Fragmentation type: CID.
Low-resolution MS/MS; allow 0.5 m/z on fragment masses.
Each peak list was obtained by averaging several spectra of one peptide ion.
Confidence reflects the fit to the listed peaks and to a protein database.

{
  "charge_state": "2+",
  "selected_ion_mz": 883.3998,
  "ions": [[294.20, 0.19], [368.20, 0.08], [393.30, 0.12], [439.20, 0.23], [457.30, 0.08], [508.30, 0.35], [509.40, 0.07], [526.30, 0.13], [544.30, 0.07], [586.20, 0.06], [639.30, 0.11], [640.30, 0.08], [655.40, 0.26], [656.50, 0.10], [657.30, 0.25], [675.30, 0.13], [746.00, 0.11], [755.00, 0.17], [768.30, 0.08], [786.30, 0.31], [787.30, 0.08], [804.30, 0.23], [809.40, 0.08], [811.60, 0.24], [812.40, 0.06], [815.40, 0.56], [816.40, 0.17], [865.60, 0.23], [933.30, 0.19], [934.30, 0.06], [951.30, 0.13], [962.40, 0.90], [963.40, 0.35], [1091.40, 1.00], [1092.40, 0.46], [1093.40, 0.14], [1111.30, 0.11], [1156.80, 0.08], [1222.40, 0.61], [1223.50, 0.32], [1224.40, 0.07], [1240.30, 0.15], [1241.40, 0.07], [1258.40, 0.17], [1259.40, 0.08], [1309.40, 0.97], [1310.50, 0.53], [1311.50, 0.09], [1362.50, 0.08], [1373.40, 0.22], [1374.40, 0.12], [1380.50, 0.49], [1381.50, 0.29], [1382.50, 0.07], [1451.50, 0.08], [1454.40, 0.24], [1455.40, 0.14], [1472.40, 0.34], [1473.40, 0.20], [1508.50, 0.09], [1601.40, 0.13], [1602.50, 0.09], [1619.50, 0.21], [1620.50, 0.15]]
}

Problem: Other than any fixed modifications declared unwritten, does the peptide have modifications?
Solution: Yes. Reportable: carbamidomethylation on C11.

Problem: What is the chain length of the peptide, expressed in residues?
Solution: It contains 16 residues.

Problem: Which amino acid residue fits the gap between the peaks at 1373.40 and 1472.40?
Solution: A difference of 99.00 is observed; it matches valine (V), residue mass 99.07.

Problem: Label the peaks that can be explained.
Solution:
y2 294.20
y3 393.30
y4 508.30
y6 815.40
y7 962.40
y8 1091.40
y9 1222.40
y10 1309.40
y11 1380.50
y12 1451.50
y13 1508.50
y13 2+ 755.00
y14 2+ 811.60
b6 457.30
b7 544.30
b8 675.30
b9 804.30
b10 951.30
b11 1111.30
b12 1258.40
b13 1373.40
b14 1472.40
b15 1619.50
y11-H2O 1362.50
b5-H2O 368.20
b6-H2O 439.20
b7-H2O 526.30
b8-H2O 657.30
b9-H2O 786.30
b10-H2O 933.30
b12-H2O 1240.30
b14-H2O 1454.40
y5 or y10 2+ 655.40
y4 iso1 509.40
b9-H2O iso1 787.30
y6 iso1 816.40
b10-H2O iso1 934.30
y7 iso1 963.40
y8 iso1 1092.40
y9 iso1 1223.50
b12-H2O iso1 1241.40
b12 iso1 1259.40
y10 iso1 1310.50
b13 iso1 1374.40
y11 iso1 1381.50
b14-H2O iso1 1455.40
b14 iso1 1473.40
b15 iso1 1620.50

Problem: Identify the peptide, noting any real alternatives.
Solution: GSIGAASMEFC(cam)FDVFK
Est. probability: 0.99
Also possible: none close

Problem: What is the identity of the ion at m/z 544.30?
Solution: The identity of the m/z 544.30 peak is b7: the first 7 residues (GSIGAAS), charge 1+.

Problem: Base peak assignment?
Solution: The annotation at m/z 1091.40 is y8, which stands for the last 8 residues (EFCFDVFK), charge 1+.

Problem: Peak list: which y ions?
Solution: y2, y3, y4, y6, y7, y8, y9, y10, y11, y12, y13 and y14.

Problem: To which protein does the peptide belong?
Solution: Ovalbumin (SERPINB14, P01012), residues 2 to 17.